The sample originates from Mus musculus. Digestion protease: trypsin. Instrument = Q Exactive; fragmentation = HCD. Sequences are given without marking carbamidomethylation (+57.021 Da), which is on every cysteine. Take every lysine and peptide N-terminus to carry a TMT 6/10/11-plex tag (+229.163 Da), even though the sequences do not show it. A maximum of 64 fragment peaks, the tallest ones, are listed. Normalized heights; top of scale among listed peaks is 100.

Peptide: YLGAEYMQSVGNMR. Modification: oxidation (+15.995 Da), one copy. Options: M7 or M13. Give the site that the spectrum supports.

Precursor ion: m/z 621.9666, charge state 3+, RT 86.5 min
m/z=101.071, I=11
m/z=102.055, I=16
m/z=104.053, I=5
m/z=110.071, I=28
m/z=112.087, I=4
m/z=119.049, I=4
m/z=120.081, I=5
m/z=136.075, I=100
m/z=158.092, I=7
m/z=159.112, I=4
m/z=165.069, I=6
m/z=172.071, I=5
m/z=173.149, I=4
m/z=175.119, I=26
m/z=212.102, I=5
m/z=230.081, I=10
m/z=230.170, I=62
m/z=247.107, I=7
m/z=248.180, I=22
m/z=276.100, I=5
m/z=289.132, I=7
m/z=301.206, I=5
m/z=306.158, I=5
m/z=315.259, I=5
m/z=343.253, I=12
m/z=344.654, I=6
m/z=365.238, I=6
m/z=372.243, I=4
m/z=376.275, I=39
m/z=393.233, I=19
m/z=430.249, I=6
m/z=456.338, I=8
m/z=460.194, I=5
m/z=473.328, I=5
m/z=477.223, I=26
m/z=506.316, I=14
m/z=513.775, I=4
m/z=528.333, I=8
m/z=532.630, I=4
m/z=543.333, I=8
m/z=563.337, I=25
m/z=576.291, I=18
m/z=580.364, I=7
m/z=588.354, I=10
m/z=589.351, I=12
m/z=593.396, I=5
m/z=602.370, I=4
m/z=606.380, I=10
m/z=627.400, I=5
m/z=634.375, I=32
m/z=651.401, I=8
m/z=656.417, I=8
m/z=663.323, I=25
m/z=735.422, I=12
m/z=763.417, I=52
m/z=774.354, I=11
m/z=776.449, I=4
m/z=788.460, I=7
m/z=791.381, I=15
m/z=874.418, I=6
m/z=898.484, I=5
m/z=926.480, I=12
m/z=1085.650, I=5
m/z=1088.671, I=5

Checked against y4 at 477.223, y5 at 576.291 and y6 at 663.323: M7 fits, no fit for M13. site: M7 | peptide: YLGAEYM(+15.99)QSVGNMR.

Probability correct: 0.99
Explained peaks: 175.12 -> y1, 306.16 -> y2, 477.22 -> y4, 576.29 -> y5, 663.32 -> y6, 791.38 -> y7, 393.23 -> b1, 506.32 -> b2, 563.34 -> b3, 634.38 -> b4, 763.42 -> b5, 926.48 -> b6, 158.09 -> y1-NH3, 289.13 -> y2-NH3, 460.19 -> y4-NH3, 774.35 -> y7-NH3, 874.42 -> y8-CH4SO, 365.24 -> a1, 606.38 -> a4, 735.42 -> a5, 898.48 -> a6, 172.07 -> internal GN, 276.10 -> internal M(+15.99)Q, 101.07 -> Q immonium, 102.06 -> E immonium, 104.05 -> M immonium, 112.09 -> R-NH3 immonium, 136.08 -> Y immonium, 230.17 -> intact tag
Probable second peptide in the scan: ILHAGFK [z=2] - 376.28 -> y1, 456.34 -> b2, 580.36 -> y3, 593.40 -> b3, 651.40 -> y4, 788.46 -> y5